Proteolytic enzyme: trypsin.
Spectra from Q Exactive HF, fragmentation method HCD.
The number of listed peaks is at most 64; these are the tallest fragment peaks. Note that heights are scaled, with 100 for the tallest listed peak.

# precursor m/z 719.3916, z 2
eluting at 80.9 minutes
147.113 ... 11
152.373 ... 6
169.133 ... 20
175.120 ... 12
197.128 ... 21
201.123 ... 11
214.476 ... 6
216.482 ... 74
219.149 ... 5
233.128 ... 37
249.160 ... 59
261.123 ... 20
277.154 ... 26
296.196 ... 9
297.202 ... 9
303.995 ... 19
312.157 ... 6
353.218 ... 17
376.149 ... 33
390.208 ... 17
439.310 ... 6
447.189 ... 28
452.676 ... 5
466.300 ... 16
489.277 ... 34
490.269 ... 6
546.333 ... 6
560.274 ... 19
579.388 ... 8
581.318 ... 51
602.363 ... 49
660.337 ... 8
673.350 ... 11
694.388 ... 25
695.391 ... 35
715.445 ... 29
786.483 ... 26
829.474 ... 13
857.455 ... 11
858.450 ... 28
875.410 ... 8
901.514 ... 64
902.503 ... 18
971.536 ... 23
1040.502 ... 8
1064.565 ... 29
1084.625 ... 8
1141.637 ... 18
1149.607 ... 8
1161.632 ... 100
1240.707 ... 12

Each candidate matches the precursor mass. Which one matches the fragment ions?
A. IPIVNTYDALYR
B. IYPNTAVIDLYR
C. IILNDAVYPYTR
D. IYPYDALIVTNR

D; IYPYDALIVTNR. Looking at matched b and y ions, we get 1 for A, 6 for B, 2 for C and 12 for D.

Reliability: 0.99
Ions assigned: y1 +R 175.120, y3 +TN 390.208, y4 +V 489.277, y5 +I 602.363, y6 +L 715.445, y7 +A 786.483, y8 +D 901.514, y9 +Y 1064.565, y10 +P 1161.632, y10^2+ 581.318, b2 +IY 277.154, b10 1149.607, a2 249.160, int VT 201.123, int YP-28 233.128, int YP 261.123, int PYD 376.149, int PYDA 447.189, int PYDAL 560.274